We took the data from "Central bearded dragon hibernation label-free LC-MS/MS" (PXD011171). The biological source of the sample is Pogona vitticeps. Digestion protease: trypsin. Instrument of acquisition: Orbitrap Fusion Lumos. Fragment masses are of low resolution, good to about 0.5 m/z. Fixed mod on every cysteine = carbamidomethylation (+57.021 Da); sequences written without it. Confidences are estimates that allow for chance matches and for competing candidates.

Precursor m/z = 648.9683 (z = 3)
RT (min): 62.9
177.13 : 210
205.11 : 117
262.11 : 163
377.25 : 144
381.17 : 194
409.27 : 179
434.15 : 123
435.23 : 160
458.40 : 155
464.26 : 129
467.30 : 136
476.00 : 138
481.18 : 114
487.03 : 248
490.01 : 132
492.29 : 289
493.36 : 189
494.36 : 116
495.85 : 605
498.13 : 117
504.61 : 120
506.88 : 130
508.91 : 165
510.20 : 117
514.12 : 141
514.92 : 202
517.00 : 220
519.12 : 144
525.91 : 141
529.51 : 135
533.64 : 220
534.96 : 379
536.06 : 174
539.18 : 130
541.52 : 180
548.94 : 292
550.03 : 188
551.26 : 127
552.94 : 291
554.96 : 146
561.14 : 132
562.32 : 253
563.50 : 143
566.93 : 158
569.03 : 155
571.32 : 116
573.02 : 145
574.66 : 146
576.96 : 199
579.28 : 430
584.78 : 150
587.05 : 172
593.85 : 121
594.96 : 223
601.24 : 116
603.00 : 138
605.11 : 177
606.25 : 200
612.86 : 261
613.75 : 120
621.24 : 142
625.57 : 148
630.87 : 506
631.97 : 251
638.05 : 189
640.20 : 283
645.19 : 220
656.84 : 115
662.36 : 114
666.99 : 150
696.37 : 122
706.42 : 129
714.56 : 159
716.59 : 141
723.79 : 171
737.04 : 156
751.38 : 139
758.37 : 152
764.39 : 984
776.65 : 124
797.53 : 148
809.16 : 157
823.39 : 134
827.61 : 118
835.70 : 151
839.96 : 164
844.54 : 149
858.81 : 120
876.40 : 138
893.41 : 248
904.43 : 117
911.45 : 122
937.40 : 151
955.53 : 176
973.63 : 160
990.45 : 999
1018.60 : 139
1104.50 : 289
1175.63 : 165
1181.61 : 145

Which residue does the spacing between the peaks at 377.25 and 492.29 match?
A residue mass of 115.03, that of aspartate (D), matches the observed gap of 115.04.

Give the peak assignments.
y3 377.25
y4 492.29
y5 579.28
y7 764.39
y8 893.41
y9 990.45
y9^2 495.85
y10 1104.50
y10^2 552.94
y11 1175.63
b2 205.11
b3 262.11
b4 409.27
b9 955.53
b11 1181.61
y8-17 876.40
b8-18 823.39
a2 177.13

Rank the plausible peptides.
{"GFGFITFANPENASDAMR": "99%"}

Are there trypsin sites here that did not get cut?
Zero missed sites.

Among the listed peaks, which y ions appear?
y3, y4, y5, y7, y8, y9, y10 and y11.

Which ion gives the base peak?
The ion at m/z 990.45 is y9, corresponding to the last 9 residues (PENASDAMR), charge 1+.